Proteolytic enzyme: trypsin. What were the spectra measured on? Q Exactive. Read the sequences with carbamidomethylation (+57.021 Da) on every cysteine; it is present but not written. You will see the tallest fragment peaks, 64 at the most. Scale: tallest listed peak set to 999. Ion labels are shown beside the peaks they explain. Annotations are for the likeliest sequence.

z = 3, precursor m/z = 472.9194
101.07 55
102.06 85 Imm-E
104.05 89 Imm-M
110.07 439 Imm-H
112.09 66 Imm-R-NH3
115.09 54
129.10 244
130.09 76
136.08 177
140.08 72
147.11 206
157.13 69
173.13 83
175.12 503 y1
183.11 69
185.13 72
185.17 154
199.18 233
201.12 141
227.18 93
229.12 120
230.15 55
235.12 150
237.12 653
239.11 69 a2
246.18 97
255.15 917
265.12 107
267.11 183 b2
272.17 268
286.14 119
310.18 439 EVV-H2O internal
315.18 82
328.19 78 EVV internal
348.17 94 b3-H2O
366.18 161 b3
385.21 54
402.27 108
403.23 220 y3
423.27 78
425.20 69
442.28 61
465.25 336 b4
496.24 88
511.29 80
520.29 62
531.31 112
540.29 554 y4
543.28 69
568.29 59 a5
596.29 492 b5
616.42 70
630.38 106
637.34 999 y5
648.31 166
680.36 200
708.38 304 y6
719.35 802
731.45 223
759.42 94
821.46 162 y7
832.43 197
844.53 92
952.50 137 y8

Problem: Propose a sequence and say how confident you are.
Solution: HEVVMIAPHIDR
Certainty: confident, 99%

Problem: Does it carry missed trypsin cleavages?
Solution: No site was missed.